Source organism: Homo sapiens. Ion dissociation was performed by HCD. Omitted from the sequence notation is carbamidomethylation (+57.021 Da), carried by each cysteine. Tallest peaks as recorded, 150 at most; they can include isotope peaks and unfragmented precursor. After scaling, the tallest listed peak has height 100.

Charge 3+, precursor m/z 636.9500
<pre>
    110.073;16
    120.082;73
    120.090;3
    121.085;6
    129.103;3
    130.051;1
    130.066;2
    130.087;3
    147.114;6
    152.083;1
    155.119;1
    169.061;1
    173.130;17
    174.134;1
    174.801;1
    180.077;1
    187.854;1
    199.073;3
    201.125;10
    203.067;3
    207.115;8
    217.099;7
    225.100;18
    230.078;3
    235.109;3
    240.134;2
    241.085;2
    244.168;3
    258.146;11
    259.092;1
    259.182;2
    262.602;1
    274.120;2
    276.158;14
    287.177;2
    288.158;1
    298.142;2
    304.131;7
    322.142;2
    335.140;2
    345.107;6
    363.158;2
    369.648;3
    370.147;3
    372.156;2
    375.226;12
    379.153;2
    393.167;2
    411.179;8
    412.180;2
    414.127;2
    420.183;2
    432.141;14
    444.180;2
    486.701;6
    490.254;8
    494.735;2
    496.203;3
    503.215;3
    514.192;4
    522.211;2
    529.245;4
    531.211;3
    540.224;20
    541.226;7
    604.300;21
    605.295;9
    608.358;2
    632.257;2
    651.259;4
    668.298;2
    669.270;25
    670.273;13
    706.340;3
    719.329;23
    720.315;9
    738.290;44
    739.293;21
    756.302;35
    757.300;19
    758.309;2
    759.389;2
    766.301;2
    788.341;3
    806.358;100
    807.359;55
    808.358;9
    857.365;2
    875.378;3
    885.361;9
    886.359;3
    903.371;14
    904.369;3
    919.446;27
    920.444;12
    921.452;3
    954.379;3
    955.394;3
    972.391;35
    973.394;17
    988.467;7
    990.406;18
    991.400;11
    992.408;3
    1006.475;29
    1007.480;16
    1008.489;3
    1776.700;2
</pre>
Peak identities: 147.114 -> y1 | 276.158 -> y2 | 375.226 -> y3 | 490.254 -> y4 | 604.300 -> y5 | 719.329 -> y6 | 806.358 -> y7 | 919.446 -> y8 | 1006.475 -> y9 | 225.100 -> b2 | 411.179 -> b3 | 540.224 -> b4 | 669.270 -> b5 | 335.140 -> b5++ | 756.302 -> b6 | 903.371 -> b7 | 990.406 -> b8 | 129.103 -> y1-H2O | 130.087 -> y1-NH3 | 258.146 -> y2-H2O | 130.066 -> y2-NH3++ | 788.341 -> y7-H2O | 988.467 -> y9-H2O | 494.735 -> y9-H2O++ | 393.167 -> b3-H2O | 522.211 -> b4-H2O | 651.259 -> b5-H2O | 738.290 -> b6-H2O | 369.648 -> b6-H2O++ | 885.361 -> b7-H2O | 972.391 -> b8-H2O | 486.701 -> b8-H2O++ | 875.378 -> a7 | 173.130 -> internal-SL-CO | 201.125 -> internal-SL | 203.067 -> internal-SD | 207.115 -> internal-SF-CO | 217.099 -> internal-SF-H2O | 230.078 -> internal-DN | 235.109 -> internal-SF | 241.085 -> internal-EE-H2O | 259.092 -> internal-EE | 274.120 -> internal-SW | 288.158 -> internal-SLS | 304.131 -> internal-SFS-H2O | 322.142 -> internal-SFS | 345.107 -> internal-DND | 432.141 -> internal-SDND | 444.180 -> internal-DNDV | 110.073 -> imm. H | 120.082 -> imm. F | 121.085 -> imm. F 13C | 174.134 -> internal-SL-CO 13C | 412.180 -> b3 13C | 541.226 -> b4 13C | 670.273 -> b5 13C | 739.293 -> b6-H2O 13C | 757.300 -> b6 13C | 758.309 -> b6 13C2 | 807.359 -> y7 13C | 808.358 -> y7 13C2 | 886.359 -> b7-H2O 13C | 904.369 -> b7 13C | 920.444 -> y8 13C | 921.452 -> y8 13C2 | 973.394 -> b8-H2O 13C | 1007.480 -> y9 13C | 1008.489 -> y9 13C2
First choice: HSWEESFSLSDNDVEK
How sure: 0.99
Lower-ranked matches: none
Molecular formula: C82H117N21O32
Calculated mass: 1907.8174 Da
Bonds covered: 14 of 15
Species: Homo sapiens
Order not fixed by the main ion series: H1-S2